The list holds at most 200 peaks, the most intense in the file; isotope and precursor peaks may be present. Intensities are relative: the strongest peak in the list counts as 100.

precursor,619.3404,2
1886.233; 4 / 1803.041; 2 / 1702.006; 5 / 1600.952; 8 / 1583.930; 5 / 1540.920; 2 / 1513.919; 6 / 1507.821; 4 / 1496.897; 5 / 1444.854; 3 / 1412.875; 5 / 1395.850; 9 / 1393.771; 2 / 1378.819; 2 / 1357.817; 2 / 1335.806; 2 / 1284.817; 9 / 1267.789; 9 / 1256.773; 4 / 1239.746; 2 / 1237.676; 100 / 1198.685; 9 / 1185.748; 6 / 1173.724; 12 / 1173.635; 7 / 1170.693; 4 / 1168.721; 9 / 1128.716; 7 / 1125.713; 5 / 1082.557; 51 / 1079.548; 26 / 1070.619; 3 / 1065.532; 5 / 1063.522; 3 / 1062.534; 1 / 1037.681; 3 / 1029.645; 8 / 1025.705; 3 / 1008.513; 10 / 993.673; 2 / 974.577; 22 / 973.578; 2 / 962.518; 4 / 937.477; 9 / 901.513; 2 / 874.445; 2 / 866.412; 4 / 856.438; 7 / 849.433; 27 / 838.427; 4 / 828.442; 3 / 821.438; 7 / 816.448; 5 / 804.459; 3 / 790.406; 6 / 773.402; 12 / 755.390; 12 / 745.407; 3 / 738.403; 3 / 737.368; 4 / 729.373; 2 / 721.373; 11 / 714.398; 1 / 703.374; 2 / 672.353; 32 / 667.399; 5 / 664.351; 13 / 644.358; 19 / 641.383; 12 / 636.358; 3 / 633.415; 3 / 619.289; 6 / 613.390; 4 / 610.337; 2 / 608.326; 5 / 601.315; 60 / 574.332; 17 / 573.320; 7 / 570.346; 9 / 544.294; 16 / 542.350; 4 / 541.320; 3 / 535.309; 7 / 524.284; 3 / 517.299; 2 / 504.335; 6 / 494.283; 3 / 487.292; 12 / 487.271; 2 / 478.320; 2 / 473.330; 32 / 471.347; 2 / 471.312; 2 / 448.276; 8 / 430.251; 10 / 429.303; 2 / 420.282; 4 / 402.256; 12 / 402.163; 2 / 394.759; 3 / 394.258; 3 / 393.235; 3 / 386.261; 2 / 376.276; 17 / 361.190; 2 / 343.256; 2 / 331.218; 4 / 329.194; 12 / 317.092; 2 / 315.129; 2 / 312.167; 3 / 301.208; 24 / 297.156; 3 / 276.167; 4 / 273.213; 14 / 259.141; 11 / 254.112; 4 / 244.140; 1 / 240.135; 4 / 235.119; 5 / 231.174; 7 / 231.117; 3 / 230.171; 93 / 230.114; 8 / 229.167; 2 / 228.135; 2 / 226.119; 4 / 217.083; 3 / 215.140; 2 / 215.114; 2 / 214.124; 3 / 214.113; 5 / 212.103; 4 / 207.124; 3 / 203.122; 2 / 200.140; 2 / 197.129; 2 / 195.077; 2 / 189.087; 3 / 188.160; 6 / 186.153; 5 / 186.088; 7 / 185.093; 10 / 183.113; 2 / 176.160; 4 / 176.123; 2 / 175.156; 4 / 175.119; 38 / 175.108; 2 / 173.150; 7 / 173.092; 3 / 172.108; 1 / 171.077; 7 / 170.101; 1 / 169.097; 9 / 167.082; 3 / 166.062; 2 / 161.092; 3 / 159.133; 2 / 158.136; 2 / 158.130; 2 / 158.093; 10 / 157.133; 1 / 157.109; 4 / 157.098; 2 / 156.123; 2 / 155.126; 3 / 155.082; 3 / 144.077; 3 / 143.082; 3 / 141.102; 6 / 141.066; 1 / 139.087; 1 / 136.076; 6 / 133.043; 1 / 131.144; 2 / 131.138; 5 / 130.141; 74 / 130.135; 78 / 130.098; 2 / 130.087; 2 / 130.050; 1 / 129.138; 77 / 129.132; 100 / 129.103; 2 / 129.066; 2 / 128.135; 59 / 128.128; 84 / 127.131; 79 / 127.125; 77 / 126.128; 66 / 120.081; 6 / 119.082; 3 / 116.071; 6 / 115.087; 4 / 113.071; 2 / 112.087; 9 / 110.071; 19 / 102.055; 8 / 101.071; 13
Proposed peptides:
  [TMT6plex]-AFSEGQITR [confident]
Modified residues: a TMT 6/10/11-plex tag on the N-terminus
Chemical formula: C51[13C]4H89N14[15N]O17
Theoretical neutral mass: 1236.6665 Da
Mass error: -0.2 ppm
Bond coverage: 8 of 8
From protein: Cell division cycle-associated 7-like protein (CDCA7L, Q96GN5)
Precursor neutral mass: 1236.666 Da
Ion assignments:
* 101.071 = imm Q
* 102.055 = imm E
* 112.087 = imm R-NH3
* 120.081 = imm F
* 126.128 = tag reporter
* 127.125 = tag reporter
* 127.131 = tag reporter
* 128.128 = tag reporter
* 128.135 = tag reporter
* 129.132 = tag reporter
* 129.138 = tag reporter
* 130.135 = tag reporter
* 130.141 = tag reporter
* 131.138 = tag reporter
* 131.144 = tag reporter
* 157.109 = y1-H2O
* 158.093 = y1-NH3
* 175.119 = y1
* 176.123 = y1+i
* 230.171 = intact tag
* 231.174 = intact tag+i
* 259.141 = y2-NH3
* 273.213 = a1
* 276.167 = y2
* 301.208 = b1
* 420.282 = a2
* 448.276 = b2
* 517.299 = b3-H2O
* 535.309 = b3
* 574.332 = y5
* 610.337 = precursor-H2O^2
* 636.358 = a4
* 664.351 = b4
* 703.374 = y6
* 721.373 = b5
* 790.406 = y7
* 821.438 = a6
* 849.433 = b6
* 937.477 = y8
* 962.518 = b7
* 1237.676 = precursor

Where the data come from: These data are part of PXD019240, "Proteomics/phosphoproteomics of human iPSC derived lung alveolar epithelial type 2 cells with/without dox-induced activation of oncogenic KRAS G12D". Origin (species): Homo sapiens. The sample: strain: iPSC line with NKX2-1 GFP and SFTPC tdTomato reporters; material: iPSC-derived alveolar epithelial type 2 cells; genotype: doxycycline-inducible KRAS G12D in AAVS1; extract: whole proteome; tmt mix: doxycycline vs vehicle. The peptides come from proteins digested with trypsin. Data were collected on Q Exactive HF-X. Fragment m/z values are singly charged equivalents where a charge could be assigned, and as recorded otherwise.